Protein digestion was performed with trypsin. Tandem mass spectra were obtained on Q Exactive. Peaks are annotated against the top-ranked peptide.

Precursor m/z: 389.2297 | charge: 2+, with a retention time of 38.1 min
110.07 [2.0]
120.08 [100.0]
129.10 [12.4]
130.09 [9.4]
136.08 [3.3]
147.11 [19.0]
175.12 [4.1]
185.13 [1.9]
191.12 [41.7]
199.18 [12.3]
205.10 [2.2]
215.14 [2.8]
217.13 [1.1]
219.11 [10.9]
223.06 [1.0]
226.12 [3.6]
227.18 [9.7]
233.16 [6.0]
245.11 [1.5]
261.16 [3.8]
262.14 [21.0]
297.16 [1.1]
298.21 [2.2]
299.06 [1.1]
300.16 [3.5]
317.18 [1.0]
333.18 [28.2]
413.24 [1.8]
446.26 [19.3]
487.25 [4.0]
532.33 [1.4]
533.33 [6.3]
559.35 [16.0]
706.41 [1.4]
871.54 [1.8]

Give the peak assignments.
147.11 [y1 +K], 262.14 [y2 +D], 333.18 [y3 +A], 446.26 [y4 +L], 559.35 [y5 +L], 706.41 [y6 +F], 219.11 [b2 +AF], 129.10 [y1-H2O], 130.09 [y1-NH3], 245.11 [y2-NH3], 191.12 [a2], 185.13 [int. LA], 199.18 [int. LL-CO], 227.18 [int. LL], 233.16 [int. FL-CO], 261.16 [int. FL], 298.21 [int. LLA], 300.16 [int. LAD], 413.24 [int. LLAD], 120.08 [imm(F)]

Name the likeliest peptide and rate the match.
#1 AFLLADK 99%

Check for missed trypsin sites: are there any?
No site was missed.

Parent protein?
Glycoside hydrolase (TPE_1105, S6A3J0, Treponema pedis), residues 212 to 218.

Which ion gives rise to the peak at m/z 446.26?
The peak at m/z 446.26 belongs to y4, i.e. the last 4 residues (LADK), charge 1+.

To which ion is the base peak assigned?
m/z 120.08 corresponds to imm(F), i.e. the immonium ion of phenylalanine.